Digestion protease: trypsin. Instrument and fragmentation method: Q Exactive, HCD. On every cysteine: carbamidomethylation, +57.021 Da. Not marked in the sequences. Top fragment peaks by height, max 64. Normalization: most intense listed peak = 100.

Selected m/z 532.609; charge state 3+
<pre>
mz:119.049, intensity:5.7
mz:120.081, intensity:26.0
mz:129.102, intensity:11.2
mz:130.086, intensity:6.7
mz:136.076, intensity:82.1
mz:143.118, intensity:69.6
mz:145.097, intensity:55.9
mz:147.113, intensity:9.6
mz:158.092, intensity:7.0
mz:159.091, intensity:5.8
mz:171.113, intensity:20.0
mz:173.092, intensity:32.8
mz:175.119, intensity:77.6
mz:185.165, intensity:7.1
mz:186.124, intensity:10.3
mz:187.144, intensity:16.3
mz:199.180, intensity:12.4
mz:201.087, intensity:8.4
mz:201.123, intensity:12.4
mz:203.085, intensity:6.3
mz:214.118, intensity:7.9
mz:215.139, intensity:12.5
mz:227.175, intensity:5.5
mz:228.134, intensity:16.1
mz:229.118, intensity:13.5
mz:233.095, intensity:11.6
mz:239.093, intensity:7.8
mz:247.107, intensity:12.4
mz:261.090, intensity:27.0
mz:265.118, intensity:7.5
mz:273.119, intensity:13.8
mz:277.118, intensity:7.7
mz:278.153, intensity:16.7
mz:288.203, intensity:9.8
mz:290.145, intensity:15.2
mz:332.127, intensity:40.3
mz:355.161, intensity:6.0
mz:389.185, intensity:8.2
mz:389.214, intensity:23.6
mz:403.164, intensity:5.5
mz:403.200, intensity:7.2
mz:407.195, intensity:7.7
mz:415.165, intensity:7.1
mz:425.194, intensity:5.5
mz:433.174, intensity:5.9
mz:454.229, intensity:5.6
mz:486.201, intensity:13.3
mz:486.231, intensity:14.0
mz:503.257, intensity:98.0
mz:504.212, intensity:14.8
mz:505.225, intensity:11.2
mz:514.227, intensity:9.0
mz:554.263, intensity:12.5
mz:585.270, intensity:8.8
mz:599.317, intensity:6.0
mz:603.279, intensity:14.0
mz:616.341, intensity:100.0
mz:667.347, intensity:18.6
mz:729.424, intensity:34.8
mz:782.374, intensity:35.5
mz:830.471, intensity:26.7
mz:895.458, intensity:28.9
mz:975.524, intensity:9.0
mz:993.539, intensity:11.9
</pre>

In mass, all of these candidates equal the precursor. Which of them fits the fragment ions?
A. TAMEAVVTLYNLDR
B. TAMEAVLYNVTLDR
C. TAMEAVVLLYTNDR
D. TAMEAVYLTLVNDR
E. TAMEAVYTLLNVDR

Answer: E
Compare the matched b and y ions: 7 for A, 7 for B, 7 for C, 10 for D and 12 for E.

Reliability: 99%
Ions assigned:
136.076  Imm-Y
145.097  a(2)
158.092  y(1)-NH3
173.092  b(2)
175.119  y(1)
186.124  internal-NV-CO
187.144  internal-TL-CO
199.180  internal-LL-CO
201.087  internal-EA
203.085  internal-AM
214.118  internal-NV
215.139  internal-TL
227.175  internal-LL
228.134  internal-LN
233.095  internal-ME-CO
247.107  internal-YT-H2O
261.090  internal-ME
265.118  internal-YT
273.119  y(2)-NH3
290.145  y(2)
332.127  internal-AME
389.214  y(3)
403.164  internal-AMEA
415.165  b(4)-H2O
433.174  b(4)
486.201  b(5)-H2O
486.231  y(4)-NH3
503.257  y(4)
504.212  b(5)
585.270  b(6)-H2O
599.317  y(5)-NH3
603.279  b(6)
616.341  y(5)
729.424  y(6)
830.471  y(7)
975.524  y(8)-H2O
993.539  y(8)
Another precursor seems to contribute: GIIDLFEMK (2+, m/z 533.29): y(1) 147.113, b(2) 171.113, y(2) 278.153, y(3) 407.195, y(4) 554.263, y(5) 667.347, y(6) 782.374, y(7) 895.458